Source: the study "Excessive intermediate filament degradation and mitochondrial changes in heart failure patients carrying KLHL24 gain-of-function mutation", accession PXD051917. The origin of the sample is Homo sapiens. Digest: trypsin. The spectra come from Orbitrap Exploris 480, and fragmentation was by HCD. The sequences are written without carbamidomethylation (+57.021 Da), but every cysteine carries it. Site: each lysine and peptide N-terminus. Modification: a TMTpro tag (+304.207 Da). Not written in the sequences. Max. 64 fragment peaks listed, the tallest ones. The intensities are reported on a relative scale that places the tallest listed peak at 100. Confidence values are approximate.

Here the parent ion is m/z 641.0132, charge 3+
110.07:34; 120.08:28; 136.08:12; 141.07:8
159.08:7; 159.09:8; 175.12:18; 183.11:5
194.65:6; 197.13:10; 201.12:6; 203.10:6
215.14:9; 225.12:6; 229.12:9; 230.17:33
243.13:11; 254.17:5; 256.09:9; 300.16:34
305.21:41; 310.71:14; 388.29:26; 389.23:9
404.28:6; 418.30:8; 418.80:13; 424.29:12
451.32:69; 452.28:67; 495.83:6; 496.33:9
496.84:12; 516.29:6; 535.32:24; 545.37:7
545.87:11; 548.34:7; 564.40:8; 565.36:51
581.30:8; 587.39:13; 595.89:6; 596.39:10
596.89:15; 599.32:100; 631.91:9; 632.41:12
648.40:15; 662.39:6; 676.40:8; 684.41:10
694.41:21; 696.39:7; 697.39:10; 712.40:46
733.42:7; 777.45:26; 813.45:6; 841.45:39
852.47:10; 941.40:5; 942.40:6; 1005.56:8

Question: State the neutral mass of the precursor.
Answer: Evaluating 3 × (m/z − 1.00728) gives 1920.018 Da.

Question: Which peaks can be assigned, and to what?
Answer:
* 120.08 = imm. F
* 141.07 = internal-GT-H2O
* 159.08 = internal-GT
* 201.12 = internal-LD-CO
* 215.14 = internal-IE-CO
* 225.12 = internal-IE-H2O
* 229.12 = internal-LD
* 243.13 = internal-IE
* 305.21 = tag ion
* 389.23 = y4-H2O²⁺
* 424.29 = a1
* 451.32 = y1
* 452.28 = b1
* 535.32 = b2-CH4SO
* 548.34 = y2-NH3
* 565.36 = y2
* 581.30 = b2-H2O
* 599.32 = b2
* 648.40 = b3-CH4SO
* 676.40 = y3-H2O
* 684.41 = a3
* 694.41 = y3
* 712.40 = b3
* 777.45 = y4-H2O
* 813.45 = a4
* 841.45 = b4
* 852.47 = y5
* 1005.56 = b6-CH4SO

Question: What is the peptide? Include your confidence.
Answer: FM[+15.9949]IELDGTENK [0.99]